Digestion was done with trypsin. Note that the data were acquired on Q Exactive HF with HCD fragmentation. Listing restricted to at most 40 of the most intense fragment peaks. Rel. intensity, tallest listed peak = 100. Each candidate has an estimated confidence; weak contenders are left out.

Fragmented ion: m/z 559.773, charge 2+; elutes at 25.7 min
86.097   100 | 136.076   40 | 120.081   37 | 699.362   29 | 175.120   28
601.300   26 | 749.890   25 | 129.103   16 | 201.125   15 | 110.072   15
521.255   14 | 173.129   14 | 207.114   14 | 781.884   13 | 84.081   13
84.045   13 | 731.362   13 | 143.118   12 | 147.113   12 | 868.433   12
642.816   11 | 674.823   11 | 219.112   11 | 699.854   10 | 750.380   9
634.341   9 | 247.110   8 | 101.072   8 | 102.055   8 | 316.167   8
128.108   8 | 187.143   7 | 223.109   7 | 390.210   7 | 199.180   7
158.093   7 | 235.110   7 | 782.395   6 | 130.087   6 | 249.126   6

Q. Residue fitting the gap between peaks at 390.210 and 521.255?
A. gap=131.045; residue=methionine (M); residue mass=131.040

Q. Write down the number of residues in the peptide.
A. 10 residues.

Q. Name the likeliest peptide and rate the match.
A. YSSFLMGASR [0.99]

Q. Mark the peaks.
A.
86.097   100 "immonium L/I" | 136.076   40 "immonium Y" | 120.081   37 "immonium F" | 699.362   29 "unassigned" | 175.120   28 "y1"
601.300   26 "unassigned" | 749.890   25 "unassigned" | 129.103   16 "unassigned" | 201.125   15 "unassigned" | 110.072   15 "unassigned"
521.255   14 "y5" | 173.129   14 "unassigned" | 207.114   14 "int SF-CO" | 781.884   13 "unassigned" | 84.081   13 "unassigned"
84.045   13 "unassigned" | 731.362   13 "unassigned" | 143.118   12 "unassigned" | 147.113   12 "unassigned" | 868.433   12 "y8"
642.816   11 "unassigned" | 674.823   11 "unassigned" | 219.112   11 "unassigned" | 699.854   10 "unassigned" | 750.380   9 "unassigned"
634.341   9 "y6" | 247.110   8 "unassigned" | 101.072   8 "unassigned" | 102.055   8 "unassigned" | 316.167   8 "y3-NH3"
128.108   8 "unassigned" | 187.143   7 "unassigned" | 223.109   7 "a2" | 390.210   7 "y4" | 199.180   7 "unassigned"
158.093   7 "y1-NH3" | 235.110   7 "int SF" | 782.395   6 "unassigned" | 130.087   6 "unassigned" | 249.126   6 "unassigned"

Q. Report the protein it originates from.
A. Sodium-dependent phosphate transport protein 4 (SLC17A3, O00476), residues 347 to 356.

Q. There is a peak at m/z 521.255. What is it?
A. At m/z 521.255 the ion is y5, which denotes the last 5 residues (MGASR), charge 1+.

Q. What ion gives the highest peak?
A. The ion at m/z 86.097 is immonium L/I, corresponding to the immonium ion of leucine or isoleucine.

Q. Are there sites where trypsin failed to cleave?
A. None present.